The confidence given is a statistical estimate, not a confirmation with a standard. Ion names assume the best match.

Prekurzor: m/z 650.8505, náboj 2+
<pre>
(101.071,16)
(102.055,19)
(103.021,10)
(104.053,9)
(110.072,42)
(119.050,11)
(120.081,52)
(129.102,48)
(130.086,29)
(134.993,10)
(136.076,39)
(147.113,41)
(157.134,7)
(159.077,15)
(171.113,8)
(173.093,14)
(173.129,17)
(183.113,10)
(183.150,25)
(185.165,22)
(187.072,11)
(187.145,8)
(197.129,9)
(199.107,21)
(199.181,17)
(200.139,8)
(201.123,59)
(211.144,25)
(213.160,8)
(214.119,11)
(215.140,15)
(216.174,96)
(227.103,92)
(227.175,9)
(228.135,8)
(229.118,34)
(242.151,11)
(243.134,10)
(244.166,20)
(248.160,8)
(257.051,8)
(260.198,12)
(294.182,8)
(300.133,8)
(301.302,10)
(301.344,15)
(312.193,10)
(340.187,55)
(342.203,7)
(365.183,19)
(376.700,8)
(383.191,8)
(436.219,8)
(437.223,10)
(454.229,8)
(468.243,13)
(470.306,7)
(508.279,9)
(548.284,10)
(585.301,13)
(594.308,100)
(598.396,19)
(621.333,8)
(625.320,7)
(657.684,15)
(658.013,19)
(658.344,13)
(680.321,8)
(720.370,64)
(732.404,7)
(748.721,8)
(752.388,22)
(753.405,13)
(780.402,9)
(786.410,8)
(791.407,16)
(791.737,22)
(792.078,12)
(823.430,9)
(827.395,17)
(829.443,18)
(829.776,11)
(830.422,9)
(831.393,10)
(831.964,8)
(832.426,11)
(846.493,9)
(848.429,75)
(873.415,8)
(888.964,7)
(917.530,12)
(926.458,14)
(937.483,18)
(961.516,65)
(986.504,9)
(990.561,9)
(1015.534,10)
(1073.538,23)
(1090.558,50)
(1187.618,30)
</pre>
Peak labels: 548.284 y4, 720.370 y6 +AT, 848.429 y7 +Q, 961.516 y8 +I, 1090.558 y9 +E, 1187.618 y10 +P, 594.308 y10++, 211.144 b2 +IP, 340.187 b3 +E, 753.405 b7, 585.301 b10++ +MRE, 243.134 y2-H2O, 830.422 y7-H2O, 831.393 y7-NH3, 1073.538 y9-NH3, 183.150 a2, 312.193 a3, 468.243 PEIQ internal, 101.071 Imm-Q, 102.055 Imm-E, 104.053 Imm-M
Peptide call: IPEIQATMREL (confidence 99%)
PTMs: none | Molecular formula: C56H97N15O18S | Theoretical neutral mass: 1299.6857 Da | Mass error: +0.6 ppm | Source protein: Charged multivesicular body protein 3 (Chmp3, Q9CQ10) | Protein positions: 120-130 | Species: Mus musculus | Stretches of unproven order: A6-T7, M8-E10

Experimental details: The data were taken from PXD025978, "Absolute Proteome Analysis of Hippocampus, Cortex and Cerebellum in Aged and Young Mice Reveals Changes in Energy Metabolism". Species: Mus musculus. Sample conditions: strain: C57BL/10J; extract: SDS lysate, MED FASP LysC and trypsin digest. For digestion, trypsin was used. MS2 spectra: HCD, acquired on Q Exactive HF.